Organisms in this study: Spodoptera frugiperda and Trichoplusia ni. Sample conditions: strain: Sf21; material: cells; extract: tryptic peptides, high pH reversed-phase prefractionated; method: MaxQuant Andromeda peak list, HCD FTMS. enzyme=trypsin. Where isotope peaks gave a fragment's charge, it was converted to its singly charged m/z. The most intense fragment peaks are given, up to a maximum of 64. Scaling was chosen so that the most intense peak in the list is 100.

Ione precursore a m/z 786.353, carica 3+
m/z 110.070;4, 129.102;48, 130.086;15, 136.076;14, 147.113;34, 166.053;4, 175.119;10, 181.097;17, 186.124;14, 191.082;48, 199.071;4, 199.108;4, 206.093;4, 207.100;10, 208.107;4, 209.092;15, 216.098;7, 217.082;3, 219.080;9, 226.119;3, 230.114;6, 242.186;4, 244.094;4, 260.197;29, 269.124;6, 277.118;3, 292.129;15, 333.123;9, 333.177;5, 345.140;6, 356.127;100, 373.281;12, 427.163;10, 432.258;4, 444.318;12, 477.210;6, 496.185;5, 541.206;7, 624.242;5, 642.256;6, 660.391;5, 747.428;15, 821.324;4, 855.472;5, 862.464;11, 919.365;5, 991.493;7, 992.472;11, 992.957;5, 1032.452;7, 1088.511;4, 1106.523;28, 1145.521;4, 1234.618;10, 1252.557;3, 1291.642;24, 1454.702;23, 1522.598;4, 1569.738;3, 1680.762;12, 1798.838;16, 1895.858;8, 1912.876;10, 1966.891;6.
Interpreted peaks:
- y1 +K, 147.113
- y2 +L, 260.197
- y3 +L, 373.281
- y4 +A, 444.318
- y6 +SE, 660.391
- y7 +S, 747.428
- y9 +ED, 991.493
- y10 +D, 1106.523
- y11 +K, 1234.618
- y12 +G, 1291.642
- y13 +Y, 1454.702
- y14 +D, 1569.738
- y16 +TQ, 1798.838
- y17 +N, 1912.876
- y18^2+ +A, 992.472
- y1-18, 129.102
- y1-17, 130.086
- y2-18, 242.186
- y10-18, 1088.511
- y15-17, 1680.762
- y17-17, 1895.858
- y18-17, 1966.891
- b2-18, 209.092
- b3-18, 356.127
- b4-18, 427.163
- b5-18, 541.206
- b6-18, 642.256
- a2, 199.108
- internal GK, 186.124
- internal SE-18, 199.071
- internal NT, 216.098
- internal SE, 217.082
- internal M(ox)A, 219.080
- internal TQ, 230.114
- internal QD, 244.094
- internal M(ox)AN, 333.123
- internal TQD, 345.140
- Y immonium, 136.076
Candidate: EPM(ox)ANTQDYGKDEDSSEALLK - 99%
Molecular formula: C97H153N25O41S; Explained intensity: 74%; Bonds covered: 15 of 20; Protein: Spectrin alpha chain isoform X1 (LOC118262349, A0A9R0DVP7); Position in protein: 914-934; Organism: Spodoptera frugiperda; Neutral mass: 2356.037 Da; Order taken from the database: E1-M3, T6-Q7, E13-D14, S16-E17